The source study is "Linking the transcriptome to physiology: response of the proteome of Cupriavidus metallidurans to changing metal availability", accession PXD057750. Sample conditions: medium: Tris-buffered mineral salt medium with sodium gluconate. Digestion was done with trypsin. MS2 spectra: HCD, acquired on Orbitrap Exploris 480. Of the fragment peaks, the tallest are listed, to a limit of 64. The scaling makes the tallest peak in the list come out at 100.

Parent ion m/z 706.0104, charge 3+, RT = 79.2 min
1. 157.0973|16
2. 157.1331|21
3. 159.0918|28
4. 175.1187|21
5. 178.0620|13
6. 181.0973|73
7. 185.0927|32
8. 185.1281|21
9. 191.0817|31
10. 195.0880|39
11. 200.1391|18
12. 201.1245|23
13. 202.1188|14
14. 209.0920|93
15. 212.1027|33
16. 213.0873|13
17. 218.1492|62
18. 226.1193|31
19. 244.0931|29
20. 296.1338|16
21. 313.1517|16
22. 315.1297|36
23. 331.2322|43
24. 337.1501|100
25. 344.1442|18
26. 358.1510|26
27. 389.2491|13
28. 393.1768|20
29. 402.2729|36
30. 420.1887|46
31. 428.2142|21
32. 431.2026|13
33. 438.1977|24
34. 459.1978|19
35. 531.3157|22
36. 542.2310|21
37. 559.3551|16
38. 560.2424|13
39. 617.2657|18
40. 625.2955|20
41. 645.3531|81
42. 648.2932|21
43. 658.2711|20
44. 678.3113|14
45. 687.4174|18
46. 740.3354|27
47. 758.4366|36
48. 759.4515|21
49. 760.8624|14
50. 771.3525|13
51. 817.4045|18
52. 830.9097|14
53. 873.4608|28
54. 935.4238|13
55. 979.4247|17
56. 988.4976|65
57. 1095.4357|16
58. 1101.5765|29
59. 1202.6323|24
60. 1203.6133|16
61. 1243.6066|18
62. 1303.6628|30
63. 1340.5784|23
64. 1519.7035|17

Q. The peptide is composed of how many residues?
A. 19 residues long.

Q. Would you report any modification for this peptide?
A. None.

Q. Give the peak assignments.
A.
| m/z | ion |
|---|---|
| 337.1501 | b3-H2O |
| 209.0920 | b2-H2O |
| 645.3531 | y6 |
| 988.4976 | y9 |
| 218.1492 | y2 |
| 331.2322 | y3 |
| 195.0880 | internal-GH |
| 758.4366 | y7 |
| 402.2729 | y4 |
| 315.1297 | internal-NEA |
| 226.1193 | internal-PQ |
| 1303.6628 | y12 |
| 1101.5765 | y10 |
| 244.0931 | internal-NE |
| 873.4608 | y8 |
| 358.1510 | internal-YGH |
| 438.1977 | b4-H2O |
| 1202.6323 | y11 |
| 201.1245 | y2-NH3 |
| 1340.5784 | b12-H2O |
| 531.3157 | y5 |
| 185.1281 | internal-AL |
| 428.2142 | internal-INEA |
| 157.1331 | internal-AL-CO |
| 393.1768 | internal-QTY |
| 658.2711 | b6-H2O |
| 459.1978 | internal-TYGH |
| 344.1442 | internal-LDD |
| 200.1391 | y2-H2O |
| 296.1338 | internal-GHT |
| 830.9097 | y15++ |

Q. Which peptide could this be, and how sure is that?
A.
1. EPQTYGHTTLDDINEALAK [99%]
Probable second peptide in the scan: SPQVAIEFDTDSHQAVITR, charge 3, m/z 705.36; its peaks: y1 175.1187, b2 185.0927, b3 313.1517, y3 389.2491, y5 559.3551, y6 687.4174